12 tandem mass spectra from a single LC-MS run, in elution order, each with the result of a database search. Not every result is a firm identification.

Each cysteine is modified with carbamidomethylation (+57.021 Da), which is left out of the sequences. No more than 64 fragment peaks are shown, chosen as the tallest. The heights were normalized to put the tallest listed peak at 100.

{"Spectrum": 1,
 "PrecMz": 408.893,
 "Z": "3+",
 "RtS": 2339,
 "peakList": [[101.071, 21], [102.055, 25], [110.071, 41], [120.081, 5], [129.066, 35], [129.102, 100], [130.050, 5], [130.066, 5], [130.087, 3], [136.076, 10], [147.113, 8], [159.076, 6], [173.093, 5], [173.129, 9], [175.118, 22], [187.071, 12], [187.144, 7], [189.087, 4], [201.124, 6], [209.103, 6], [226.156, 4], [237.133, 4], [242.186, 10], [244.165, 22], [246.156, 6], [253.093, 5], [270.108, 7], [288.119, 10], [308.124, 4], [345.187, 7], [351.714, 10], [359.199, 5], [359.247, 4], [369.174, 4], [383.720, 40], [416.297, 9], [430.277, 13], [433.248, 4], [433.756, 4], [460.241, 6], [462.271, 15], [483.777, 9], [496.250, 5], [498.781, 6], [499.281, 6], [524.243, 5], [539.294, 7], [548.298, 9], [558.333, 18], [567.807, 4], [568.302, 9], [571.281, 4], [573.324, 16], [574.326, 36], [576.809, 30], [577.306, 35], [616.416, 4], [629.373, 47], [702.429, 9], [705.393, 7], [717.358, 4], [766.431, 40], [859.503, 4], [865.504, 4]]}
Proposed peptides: {"IDHGGESLLRK": "fairly confident, 90%"}
Mods: none
Fragment assignments: 147.11 y1; 416.30 y3; 616.42 y5; 859.50 y8; 498.78 y9++; 129.10 y1-H2O; 130.09 y1-NH3; 201.12 a2; 102.06 imm E; 110.07 imm H; 499.28 y9++ isotope

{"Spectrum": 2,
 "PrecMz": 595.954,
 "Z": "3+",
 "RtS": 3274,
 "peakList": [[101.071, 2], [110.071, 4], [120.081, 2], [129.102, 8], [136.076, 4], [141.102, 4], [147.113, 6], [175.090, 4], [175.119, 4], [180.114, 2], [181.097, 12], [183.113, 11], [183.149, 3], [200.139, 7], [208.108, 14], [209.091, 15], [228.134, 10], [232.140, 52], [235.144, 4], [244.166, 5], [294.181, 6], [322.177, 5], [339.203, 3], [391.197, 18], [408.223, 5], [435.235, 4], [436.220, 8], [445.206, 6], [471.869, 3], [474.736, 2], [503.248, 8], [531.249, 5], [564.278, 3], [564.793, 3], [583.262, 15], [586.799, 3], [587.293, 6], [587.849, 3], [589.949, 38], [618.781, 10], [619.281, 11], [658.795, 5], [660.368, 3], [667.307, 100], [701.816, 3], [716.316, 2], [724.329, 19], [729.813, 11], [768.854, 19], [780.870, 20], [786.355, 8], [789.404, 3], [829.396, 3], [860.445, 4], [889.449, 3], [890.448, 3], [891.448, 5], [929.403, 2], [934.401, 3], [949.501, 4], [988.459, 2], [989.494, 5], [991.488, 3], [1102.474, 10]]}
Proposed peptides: {"QPLNPACGGGFRPSDGR": "confident, 99%"}
Mods: only the fixed ones
Fragment assignments: 175.12 y1; 232.14 y2; 531.25 y5; 891.45 y8; 474.74 y9++; 503.25 y10++; 583.26 y11++; 618.78 y12++; 667.31 y13++; 724.33 y14++; 780.87 y15++; 829.40 y16++; 339.20 b3; 988.46 y10-NH3; 658.80 y13-NH3++; 208.11 b2-H2O; 209.09 b2-NH3; 322.18 b3-NH3; 435.24 b4-H2O; 436.22 b4-NH3; 768.85 b15-H2O++; 101.07 a1; 589.95 parent-H2O+++; 200.14 LN-CO internal; 228.13 LN internal; 120.08 imm F; 619.28 y12++ isotope

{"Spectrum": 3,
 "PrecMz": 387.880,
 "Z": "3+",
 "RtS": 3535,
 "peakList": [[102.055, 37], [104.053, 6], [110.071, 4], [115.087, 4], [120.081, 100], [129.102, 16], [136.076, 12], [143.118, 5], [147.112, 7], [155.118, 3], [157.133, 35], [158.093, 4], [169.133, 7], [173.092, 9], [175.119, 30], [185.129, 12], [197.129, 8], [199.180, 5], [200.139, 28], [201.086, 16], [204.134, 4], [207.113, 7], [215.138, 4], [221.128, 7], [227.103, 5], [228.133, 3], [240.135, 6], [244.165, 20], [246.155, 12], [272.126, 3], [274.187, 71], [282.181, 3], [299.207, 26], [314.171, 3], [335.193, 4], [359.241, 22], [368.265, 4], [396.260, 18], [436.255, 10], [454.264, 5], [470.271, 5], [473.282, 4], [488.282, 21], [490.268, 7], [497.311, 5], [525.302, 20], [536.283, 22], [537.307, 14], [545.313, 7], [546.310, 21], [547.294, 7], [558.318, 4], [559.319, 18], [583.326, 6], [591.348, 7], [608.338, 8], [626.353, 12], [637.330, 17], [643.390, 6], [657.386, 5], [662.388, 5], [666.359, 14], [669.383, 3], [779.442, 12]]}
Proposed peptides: {"KGIPETFDVR": "confident, 99%"}
Mods: none
Fragment assignments: 175.12 y1; 274.19 y2; 536.28 y4; 637.33 y5; 299.21 b3; 396.26 b4; 525.30 b5; 626.35 b6; 158.09 y1-NH3; 282.18 b3-NH3; 608.34 b6-H2O; 368.27 a4; 497.31 a5; 102.06 imm E; 120.08 imm F

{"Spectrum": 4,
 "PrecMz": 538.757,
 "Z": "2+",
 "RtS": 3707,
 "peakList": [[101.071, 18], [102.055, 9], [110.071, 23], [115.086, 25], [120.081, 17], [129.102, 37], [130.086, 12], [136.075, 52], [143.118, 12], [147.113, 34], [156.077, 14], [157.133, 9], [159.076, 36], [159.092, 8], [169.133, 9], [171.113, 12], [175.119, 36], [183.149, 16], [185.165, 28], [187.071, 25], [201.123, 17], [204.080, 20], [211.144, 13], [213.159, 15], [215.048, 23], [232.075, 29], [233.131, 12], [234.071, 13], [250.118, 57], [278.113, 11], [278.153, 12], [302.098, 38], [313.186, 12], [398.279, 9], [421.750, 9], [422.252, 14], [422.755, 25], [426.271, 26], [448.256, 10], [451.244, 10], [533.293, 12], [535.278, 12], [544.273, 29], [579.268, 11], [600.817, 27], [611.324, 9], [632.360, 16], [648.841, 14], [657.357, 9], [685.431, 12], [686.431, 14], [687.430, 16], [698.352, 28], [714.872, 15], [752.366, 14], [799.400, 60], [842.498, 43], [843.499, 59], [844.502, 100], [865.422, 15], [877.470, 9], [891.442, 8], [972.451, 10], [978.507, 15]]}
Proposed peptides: {"NYTSYGLMK": "confident, 99%"}
Mods: none
Fragment assignments: 147.11 y1; 278.15 y2; 448.26 y4; 611.32 y5; 698.35 y6; 799.40 y7; 278.11 b2; 129.10 y1-H2O; 130.09 y1-NH3; 250.12 a2; 136.08 imm Y

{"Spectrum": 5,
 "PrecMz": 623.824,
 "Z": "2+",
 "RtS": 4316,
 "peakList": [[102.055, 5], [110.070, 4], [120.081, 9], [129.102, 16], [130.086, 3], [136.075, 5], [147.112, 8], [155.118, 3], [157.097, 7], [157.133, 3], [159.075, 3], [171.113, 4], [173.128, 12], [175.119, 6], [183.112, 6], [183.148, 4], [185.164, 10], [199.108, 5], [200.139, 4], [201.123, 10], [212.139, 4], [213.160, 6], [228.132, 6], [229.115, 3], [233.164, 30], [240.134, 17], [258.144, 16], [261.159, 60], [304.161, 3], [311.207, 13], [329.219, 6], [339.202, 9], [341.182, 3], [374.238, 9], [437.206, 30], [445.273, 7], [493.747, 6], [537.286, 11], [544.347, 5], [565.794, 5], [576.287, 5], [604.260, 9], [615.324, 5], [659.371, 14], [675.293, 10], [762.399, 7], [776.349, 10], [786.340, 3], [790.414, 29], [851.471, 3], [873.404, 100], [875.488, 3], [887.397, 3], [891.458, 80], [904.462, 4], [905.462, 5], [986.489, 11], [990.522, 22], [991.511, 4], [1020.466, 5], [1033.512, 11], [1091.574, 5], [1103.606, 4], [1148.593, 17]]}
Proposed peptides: {"IFIPTAGGGEER": "confident, 99%"}
Mods: none
Fragment assignments: 175.12 y1; 304.16 y2; 776.35 y8; 873.40 y9; 437.21 y9++; 986.49 y10; 493.75 y10++; 261.16 b2; 233.16 a2; 102.06 imm E; 120.08 imm F
Likely also present: VGTVTMDVAGAVK, charge 2, m/z 624.34; its peaks: 147.11 y1; 157.10 b2; 258.14 b3; 374.24 y4; 445.27 y5; 544.35 y6; 659.37 y7; 790.41 y8; 891.46 y9; 990.52 y10; 1091.57 y11; 1148.59 y12

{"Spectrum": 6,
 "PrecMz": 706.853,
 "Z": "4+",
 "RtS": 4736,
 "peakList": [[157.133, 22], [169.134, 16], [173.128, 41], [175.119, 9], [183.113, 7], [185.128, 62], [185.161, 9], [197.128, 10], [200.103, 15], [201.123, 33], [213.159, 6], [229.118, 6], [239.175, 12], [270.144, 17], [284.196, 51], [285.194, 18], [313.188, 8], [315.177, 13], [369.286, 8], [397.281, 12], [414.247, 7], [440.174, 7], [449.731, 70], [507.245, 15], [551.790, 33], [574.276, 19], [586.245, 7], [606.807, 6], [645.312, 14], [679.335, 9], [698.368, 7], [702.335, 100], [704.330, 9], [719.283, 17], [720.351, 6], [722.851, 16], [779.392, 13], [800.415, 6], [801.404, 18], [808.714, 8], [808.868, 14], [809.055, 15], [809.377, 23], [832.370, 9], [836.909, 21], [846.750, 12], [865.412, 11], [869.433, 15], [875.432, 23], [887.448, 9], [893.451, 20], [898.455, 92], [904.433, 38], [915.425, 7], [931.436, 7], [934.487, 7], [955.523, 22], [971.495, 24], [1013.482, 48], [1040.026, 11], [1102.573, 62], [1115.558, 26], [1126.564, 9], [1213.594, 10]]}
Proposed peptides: {"ISSLSEEHGVIDLSSCTGPRPQIGER": "fairly confident, 90%"}
Mods: only the fixed ones
Fragment assignments: 175.12 y1; 679.34 y12++; 722.85 y13++; 779.39 y14++; 836.91 y15++; 893.45 y16++; 971.50 y18++; 1040.03 y19++; 808.71 y22+++; 875.43 y24+++; 904.43 y25+++; 201.12 b2; 183.11 b2-H2O; 270.14 b3-H2O; 865.41 b8-H2O; 173.13 a2; 809.06 y22+++ isotope

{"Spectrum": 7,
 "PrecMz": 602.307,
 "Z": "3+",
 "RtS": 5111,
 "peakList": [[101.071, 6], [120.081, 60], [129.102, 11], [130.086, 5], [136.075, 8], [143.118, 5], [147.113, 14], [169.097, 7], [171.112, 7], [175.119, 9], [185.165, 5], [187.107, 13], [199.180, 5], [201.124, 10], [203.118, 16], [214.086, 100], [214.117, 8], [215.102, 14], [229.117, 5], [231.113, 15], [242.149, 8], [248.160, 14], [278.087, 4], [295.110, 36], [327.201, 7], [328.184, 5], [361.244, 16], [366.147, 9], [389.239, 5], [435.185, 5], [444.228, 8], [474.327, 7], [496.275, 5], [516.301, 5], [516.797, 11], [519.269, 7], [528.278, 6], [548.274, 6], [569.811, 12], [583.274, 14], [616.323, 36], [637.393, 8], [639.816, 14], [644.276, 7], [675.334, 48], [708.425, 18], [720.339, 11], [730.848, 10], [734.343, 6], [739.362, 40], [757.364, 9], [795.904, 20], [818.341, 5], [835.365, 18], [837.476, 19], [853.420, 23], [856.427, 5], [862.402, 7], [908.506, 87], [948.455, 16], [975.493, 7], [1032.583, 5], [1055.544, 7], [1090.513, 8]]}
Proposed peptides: {"VDIQAIYDRDPACLR": "confident, 99%"}
Mods: only the fixed ones
Fragment assignments: 175.12 y1; 519.27 y4; 616.32 y5; 444.23 y7++; 583.27 y9++; 639.82 y10++; 675.33 y11++; 739.36 y12++; 795.90 y13++; 853.42 y14++; 215.10 b2; 328.18 b3; 730.85 y12-NH3++; 187.11 a2; 101.07 imm Q; 136.08 imm Y
Likely also present: FM[Oxidation]AEAYILTK, charge 2, m/z 601.81; its peaks: 147.11 y1; 248.16 y2; 295.11 b2; 361.24 y3; 366.15 b3; 474.33 y4; 637.39 y5; 708.43 y6; 908.51 y8; 1055.54 y9

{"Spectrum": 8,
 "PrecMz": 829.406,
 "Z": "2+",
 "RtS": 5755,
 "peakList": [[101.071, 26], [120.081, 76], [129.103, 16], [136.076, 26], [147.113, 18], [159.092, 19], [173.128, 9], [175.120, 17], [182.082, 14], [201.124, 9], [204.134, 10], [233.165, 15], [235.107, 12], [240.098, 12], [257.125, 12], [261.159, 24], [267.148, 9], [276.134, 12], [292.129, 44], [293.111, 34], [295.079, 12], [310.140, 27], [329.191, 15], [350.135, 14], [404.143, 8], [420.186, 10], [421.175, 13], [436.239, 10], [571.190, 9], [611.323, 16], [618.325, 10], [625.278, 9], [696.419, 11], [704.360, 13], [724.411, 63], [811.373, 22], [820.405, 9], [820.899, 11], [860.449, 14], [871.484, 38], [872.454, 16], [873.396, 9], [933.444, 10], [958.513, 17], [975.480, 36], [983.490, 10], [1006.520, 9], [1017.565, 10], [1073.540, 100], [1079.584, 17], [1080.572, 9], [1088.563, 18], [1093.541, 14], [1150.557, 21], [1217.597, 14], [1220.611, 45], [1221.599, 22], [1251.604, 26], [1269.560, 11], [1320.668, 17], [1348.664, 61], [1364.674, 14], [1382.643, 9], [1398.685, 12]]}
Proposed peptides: {"TARPNAIFSDFQQY": "confident, 99%"}
Mods: none
Fragment assignments: 182.08 y1; 310.14 y2; 329.19 b3; 611.32 b6; 724.41 b7; 871.48 b8; 436.24 b8++; 958.51 b9; 1073.54 b10; 1220.61 b11; 1348.66 b12; 292.13 y2-H2O; 293.11 y2-NH3; 420.19 y3-H2O; 421.18 y3-NH3; 696.42 a7; 1320.67 a12; 820.41 parent-H2O++; 820.90 parent-NH3++; 233.17 IF-CO internal; 235.11 FS internal; 257.13 QQ internal; 261.16 IF internal; 276.13 FQ internal; 350.14 FSD internal; 101.07 imm Q; 120.08 imm F; 136.08 imm Y

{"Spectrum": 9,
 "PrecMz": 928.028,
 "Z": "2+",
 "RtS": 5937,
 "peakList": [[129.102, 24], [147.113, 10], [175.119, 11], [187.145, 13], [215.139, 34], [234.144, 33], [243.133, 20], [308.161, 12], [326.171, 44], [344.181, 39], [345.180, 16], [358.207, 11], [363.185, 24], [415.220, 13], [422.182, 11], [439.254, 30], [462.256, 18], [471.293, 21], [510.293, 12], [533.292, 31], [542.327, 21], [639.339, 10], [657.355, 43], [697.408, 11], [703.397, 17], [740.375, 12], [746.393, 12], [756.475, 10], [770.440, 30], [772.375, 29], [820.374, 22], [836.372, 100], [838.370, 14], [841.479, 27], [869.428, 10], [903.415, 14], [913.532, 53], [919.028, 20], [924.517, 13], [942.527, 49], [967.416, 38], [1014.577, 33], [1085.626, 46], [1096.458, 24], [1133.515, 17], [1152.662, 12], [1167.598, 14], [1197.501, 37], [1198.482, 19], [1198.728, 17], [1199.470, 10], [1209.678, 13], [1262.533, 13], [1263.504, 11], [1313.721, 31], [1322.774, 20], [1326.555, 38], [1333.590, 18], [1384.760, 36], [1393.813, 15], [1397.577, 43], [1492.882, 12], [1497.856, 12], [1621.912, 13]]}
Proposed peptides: {"KGTALADIATPLGIAVESK": "confident, 99%"}
Mods: none
Fragment assignments: 147.11 y1; 234.14 y2; 363.19 y3; 462.26 y4; 533.29 y5; 703.40 y7; 913.53 y9; 1014.58 y10; 1085.63 y11; 1313.72 y13; 1384.76 y14; 1497.86 y15; 358.21 b4; 471.29 b5; 542.33 b6; 657.36 b7; 770.44 b8; 841.48 b9; 942.53 b10; 1152.66 b12; 1209.68 b13; 1322.77 b14; 1393.81 b15; 697.41 b15++; 1492.88 b16; 1621.91 b17; 129.10 y1-H2O; 345.18 y3-H2O; 639.34 b7-H2O; 924.52 b10-H2O; 919.03 parent-H2O++
Likely also present: EITIAETEMPGLM[Oxidation]SCR, charge 2, m/z 927.41; its peaks: 175.12 y1; 243.13 b2; 344.18 b3; 422.18 y3; 836.37 y7; 967.42 y8; 1096.46 y9; 1197.50 y10; 1326.56 y11; 1397.58 y12

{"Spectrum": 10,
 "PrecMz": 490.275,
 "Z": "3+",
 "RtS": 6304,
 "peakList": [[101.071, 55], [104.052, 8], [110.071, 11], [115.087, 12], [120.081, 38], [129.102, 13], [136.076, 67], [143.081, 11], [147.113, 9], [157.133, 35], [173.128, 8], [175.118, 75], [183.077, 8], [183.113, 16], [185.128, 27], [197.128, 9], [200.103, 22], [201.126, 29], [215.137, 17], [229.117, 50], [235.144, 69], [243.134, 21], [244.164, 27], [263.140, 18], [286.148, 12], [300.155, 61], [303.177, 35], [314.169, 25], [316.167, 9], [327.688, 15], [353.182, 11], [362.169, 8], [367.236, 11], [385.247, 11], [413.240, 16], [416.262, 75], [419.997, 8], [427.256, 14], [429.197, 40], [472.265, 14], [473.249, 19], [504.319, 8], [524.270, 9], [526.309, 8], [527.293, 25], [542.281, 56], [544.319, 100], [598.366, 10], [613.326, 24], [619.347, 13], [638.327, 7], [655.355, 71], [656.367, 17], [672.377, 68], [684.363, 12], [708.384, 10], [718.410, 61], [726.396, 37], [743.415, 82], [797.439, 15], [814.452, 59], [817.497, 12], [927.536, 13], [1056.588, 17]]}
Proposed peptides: {"LDAIEIAAQQLQR": "confident, 99%"}
Mods: none
Fragment assignments: 175.12 y1; 303.18 y2; 416.26 y3; 544.32 y4; 672.38 y5; 743.42 y6; 814.45 y7; 927.54 y8; 1056.59 y9; 229.12 b2; 300.16 b3; 413.24 b4; 542.28 b5; 726.40 b7; 797.44 b8; 286.15 y2-NH3; 526.31 y4-H2O; 527.29 y4-NH3; 524.27 b5-H2O; 201.13 a2; 385.25 a4; 115.09 AA-CO internal; 143.08 AA internal; 157.13 AI-CO internal; 185.13 AI internal; 200.10 AQ internal; 215.14 IE-CO internal; 243.13 IE internal; 314.17 AIE internal; 427.26 AIEI internal; 429.20 DAIE internal; 101.07 imm Q

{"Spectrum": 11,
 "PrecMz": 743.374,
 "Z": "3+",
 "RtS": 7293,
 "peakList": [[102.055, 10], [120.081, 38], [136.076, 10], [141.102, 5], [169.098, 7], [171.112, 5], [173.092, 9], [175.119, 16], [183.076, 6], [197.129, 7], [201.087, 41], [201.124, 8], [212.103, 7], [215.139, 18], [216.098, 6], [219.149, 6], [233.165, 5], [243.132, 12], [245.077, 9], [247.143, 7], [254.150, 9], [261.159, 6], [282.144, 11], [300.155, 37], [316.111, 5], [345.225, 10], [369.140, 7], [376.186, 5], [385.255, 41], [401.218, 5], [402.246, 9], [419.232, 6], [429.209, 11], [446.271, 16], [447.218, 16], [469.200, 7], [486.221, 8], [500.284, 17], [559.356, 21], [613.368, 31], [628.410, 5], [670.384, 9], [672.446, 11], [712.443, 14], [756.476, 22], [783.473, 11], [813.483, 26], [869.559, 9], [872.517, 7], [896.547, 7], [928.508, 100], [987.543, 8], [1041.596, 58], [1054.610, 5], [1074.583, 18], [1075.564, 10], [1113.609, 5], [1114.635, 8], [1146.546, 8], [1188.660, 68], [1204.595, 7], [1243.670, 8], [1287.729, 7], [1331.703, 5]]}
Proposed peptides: {"EGEAVGPWAGSLSDEALLTGLR": "fairly confident, 90%"}
Mods: none
Fragment assignments: 175.12 y1; 345.23 y3; 446.27 y4; 559.36 y5; 672.45 y6; 872.52 y8; 987.54 y9; 1074.58 y10; 1331.70 y13; 316.11 b3; 486.22 b5; 369.14 b4-H2O; 102.06 a1
Likely also present: ELEDELGALLLNR, charge 2, m/z 742.90; its peaks: 243.13 b2; 402.25 y3; 628.41 y5; 756.48 y7; 869.56 y8

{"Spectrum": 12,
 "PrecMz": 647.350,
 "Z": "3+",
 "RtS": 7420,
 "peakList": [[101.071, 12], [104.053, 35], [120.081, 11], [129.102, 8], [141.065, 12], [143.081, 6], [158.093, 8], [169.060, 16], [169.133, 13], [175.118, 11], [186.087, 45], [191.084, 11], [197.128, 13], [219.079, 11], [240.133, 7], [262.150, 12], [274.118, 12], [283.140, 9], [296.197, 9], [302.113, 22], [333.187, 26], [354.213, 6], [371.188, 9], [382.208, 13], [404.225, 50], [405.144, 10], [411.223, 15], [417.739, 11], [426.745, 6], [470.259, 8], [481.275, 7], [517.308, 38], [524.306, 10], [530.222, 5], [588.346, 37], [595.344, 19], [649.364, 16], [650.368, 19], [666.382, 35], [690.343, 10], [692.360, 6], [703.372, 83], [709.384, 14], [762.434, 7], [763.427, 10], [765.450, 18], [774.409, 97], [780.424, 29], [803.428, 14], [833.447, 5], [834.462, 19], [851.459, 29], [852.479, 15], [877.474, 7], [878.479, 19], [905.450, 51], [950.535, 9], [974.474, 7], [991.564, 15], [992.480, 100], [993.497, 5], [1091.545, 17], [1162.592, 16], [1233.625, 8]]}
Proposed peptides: {"STQPILAAANAVIDLASER": "tentative, 60%", "EPYGPGAAALIDVPAALSAR selected as M+1": "doubtful, 5%", "something unlisted": "doubtful, 35%"}
Fragment assignments (first sequence): 175.12 y1; 690.34 y6; 803.43 y7; 158.09 y1-NH3; 101.07 imm Q
Likely also present: ANPVVDLAAVSMADALAASR, charge 3, m/z 648.00; its peaks: 186.09 b2; 262.15 y2; 283.14 b3; 333.19 y3; 382.21 b4; 404.23 y4; 481.28 b5; 517.31 y5; 588.35 y6; 703.37 y7; 709.38 b7; 774.41 y8; 780.42 b8; 851.46 b9; 905.45 y9; 950.54 b10; 992.48 y10; 1091.55 y11; 1162.59 y12; 1233.63 y13

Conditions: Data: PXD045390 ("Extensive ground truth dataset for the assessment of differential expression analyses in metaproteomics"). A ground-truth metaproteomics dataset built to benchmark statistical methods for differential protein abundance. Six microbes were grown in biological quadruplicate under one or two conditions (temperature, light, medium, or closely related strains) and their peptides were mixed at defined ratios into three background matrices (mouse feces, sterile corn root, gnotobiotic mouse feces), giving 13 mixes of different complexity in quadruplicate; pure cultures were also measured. Proteolysis: trypsin. Recorded with HCD fragmentation (instrument: Orbitrap Exploris 480).